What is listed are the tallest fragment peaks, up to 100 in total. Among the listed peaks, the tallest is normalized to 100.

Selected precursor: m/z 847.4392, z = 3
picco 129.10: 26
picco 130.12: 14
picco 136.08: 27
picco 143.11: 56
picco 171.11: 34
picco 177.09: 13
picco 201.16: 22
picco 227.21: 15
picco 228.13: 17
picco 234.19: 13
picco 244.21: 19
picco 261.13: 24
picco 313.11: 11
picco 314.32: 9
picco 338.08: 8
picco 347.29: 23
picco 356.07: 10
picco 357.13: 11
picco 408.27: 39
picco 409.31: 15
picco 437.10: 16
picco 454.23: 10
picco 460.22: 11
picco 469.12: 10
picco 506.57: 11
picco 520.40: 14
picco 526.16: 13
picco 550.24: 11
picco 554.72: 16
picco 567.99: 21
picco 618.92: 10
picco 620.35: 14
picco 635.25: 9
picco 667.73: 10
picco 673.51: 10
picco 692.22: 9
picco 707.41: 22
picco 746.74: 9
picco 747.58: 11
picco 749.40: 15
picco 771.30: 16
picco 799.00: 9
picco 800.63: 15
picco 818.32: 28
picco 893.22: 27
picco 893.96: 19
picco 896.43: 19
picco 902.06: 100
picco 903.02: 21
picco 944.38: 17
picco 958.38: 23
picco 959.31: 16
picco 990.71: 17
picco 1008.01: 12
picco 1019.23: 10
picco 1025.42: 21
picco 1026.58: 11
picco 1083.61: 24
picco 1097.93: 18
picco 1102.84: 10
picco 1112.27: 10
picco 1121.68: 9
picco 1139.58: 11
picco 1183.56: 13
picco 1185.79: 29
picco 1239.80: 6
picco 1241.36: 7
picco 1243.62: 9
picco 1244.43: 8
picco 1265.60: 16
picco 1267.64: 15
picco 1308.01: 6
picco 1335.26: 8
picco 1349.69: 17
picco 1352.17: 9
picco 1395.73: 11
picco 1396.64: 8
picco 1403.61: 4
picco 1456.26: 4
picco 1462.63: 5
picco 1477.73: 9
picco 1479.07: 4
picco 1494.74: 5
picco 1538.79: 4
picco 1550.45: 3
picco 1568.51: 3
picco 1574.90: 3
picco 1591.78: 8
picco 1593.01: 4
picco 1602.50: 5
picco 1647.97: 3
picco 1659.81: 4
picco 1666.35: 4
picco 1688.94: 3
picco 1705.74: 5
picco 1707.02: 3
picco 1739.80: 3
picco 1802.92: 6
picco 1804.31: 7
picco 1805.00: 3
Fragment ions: 261.13 is y(2), 408.27 is y(3), 620.35 is y(5), 707.41 is y(6), 990.71 is y(9), 1349.69 is y(12), 1477.73 is y(13), 1591.78 is y(14), 1705.74 is y(15), 1802.92 is y(16), 902.06 is y(16)++, 958.38 is y(17)++, 1083.61 is y(19)++, 1185.79 is y(21)++, 171.11 is b(2), 228.13 is b(3), 129.10 is y(1)-H2O, 1574.90 is y(14)-NH3, 1688.94 is y(15)-NH3, 357.13 is b(4)-H2O, 143.11 is a(2), 136.08 is immonium Y
Candidate: AVGFSYIPNNKDEDGLISLVFNK (99%)
Molecular formula: C116H178N28O36 | Calculated mass: 2539.2959 Da | Backbone bonds with an ion: 14 of 22 | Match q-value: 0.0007 | Species: Xenopus laevis | Measured neutral mass: 2539.296 Da | Order not shown by the fragments: A1-V2, S5-Y6, D12-D14, G15-I17, L19-V20, N22-K23

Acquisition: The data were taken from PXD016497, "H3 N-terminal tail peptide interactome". Source organism: Xenopus laevis. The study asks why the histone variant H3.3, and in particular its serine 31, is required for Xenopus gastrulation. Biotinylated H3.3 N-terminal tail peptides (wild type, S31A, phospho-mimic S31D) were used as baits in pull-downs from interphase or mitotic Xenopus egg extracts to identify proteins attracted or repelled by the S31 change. The sample: material: egg extract; extract: biotinylated H3.3 N-terminal tail peptide pull-down, streptavidin beads. Cleaved with trypsin. How were the spectra acquired? On Orbitrap Fusion, using HCD. Fragment masses are of low resolution, good to about 0.5 m/z.